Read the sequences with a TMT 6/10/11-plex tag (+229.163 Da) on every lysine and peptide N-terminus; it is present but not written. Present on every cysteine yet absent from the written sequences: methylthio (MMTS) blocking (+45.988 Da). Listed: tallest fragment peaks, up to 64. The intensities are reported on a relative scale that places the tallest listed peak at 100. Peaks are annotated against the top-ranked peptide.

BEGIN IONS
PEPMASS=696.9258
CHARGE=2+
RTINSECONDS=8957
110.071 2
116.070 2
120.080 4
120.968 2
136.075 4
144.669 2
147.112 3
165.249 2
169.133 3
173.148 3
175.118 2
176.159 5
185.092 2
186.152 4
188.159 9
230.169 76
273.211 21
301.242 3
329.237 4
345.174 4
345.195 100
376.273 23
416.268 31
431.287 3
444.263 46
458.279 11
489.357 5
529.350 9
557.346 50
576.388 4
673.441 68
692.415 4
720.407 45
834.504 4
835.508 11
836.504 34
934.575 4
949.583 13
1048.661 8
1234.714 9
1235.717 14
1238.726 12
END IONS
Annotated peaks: immonium Y (136.075), int. PS (185.092), intact tag (230.169), b1 (345.195), y1 (376.273), a2 (416.268), b2 (444.263), y2 (489.357), a3 (529.350), b3 (557.346), y3 (576.388), y4 (673.441), a4 (692.415), b4 (720.407), y5 (836.504), y6 (949.583), y7 (1048.661)
Hits: {"DVLYPSLK": "99%"}
Mods: only the fixed ones; Calculated monoisotopic mass: 1391.8430 Da; Error: -4.3 ppm; Precursor neutral mass: 1391.837 Da; Stretches of unproven order: none

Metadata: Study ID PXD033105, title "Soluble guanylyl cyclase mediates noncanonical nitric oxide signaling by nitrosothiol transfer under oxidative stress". The study's record names Mus musculus and Rattus norvegicus. The study asks how soluble guanylyl cyclase (GC1) alpha subunit transfers nitrosothiols to other proteins (transnitrosation) under oxidative stress, including to oxidized thioredoxin 1 and RhoA. Cysteine S-nitrosation targets were identified by TMT-labelled quantitative proteomics with biotin-switch enrichment of modified peptides. The enzyme used for digestion was trypsin. Instrument | Q Exactive HF.